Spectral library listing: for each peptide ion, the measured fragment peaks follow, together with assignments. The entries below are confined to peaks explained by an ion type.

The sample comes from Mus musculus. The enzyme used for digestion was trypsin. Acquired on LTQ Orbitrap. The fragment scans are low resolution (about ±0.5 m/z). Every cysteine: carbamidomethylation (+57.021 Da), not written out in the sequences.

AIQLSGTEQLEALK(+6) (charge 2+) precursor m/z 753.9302
426.1 ... 106 b4
466.2 ... 174 y4
513.2 ... 298 b5
541.2 ... 212 y10(2+)
662.0 ... 340 y12(2+)
671.0 ... 230 b7
744.7 ... 330 prec-H2O(2+)
937.2 ... 175 y8
994.3 ... 999 y9
1041.3 ... 251 b10
1081.5 ... 558 y10
1170.2 ... 230 b11
1176.5 ... 170 y11-H2O
1194.5 ... 131 y11
1241.4 ... 157 b12
1354.5 ... 462 b13
P(correct): 0.99

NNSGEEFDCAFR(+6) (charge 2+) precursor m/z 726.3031
298.2 ... 156 b3-H2O
316.1 ... 91 b3
328.2 ... 126 y2
399.2 ... 192 y3
559.2 ... 443 y4
612.0 ... 359 y10(2+)
614.1 ... 105 b6-NH3
631.1 ... 114 b6
674.1 ... 661 y5
761.1 ... 178 b7-NH3
821.3 ... 705 y6
876.2 ... 102 b8-NH3
893.0 ... 149 b8
950.4 ... 669 y7
1079.3 ... 209 y8
1136.2 ... 999 y9
1223.5 ... 529 y10
P(correct): 0.99

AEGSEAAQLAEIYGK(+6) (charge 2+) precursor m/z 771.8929
373.2 ... 448 y3
486.3 ... 562 y4
615.2 ... 708 y5
662.7 ... 266 y13-H2O(2+)
686.3 ... 862 y6
736.6 ... 249 y14(2+)
763.0 ... 593 prec-H2O(2+)
799.3 ... 596 y7
857.1 ... 292 b9
927.4 ... 566 y8
998.2 ... 999 y9
1069.3 ... 887 y10
1170.3 ... 431 b12
1198.4 ... 253 y11
1333.4 ... 663 b13
P(correct): 0.99